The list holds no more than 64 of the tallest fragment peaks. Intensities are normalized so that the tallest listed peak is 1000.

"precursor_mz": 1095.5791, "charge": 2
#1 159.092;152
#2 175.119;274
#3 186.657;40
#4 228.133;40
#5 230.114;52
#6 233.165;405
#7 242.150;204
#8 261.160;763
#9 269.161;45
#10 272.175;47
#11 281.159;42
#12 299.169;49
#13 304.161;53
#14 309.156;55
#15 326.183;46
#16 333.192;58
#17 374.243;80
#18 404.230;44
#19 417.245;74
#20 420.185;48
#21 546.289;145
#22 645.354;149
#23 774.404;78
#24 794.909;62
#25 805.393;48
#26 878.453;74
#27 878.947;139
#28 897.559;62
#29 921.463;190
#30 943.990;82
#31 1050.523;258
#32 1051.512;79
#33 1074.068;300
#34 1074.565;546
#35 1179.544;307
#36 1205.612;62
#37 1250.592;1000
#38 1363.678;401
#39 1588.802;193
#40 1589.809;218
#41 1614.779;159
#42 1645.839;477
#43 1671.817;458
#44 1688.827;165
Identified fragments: no assignments
Candidate peptides: not identified

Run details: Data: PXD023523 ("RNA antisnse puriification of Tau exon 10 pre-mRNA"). Organism: Homo sapiens. Sample conditions: strain: SH-SY5Y; material: cells; genotype: stably expressing Tau minigene; treatment: Tau minigene pre-mRNA probe pull-down; extract: RNA antisense purification after UV crosslinking. Digested with trypsin. Instrument used: Q Exactive HF. Fragmentation used: HCD.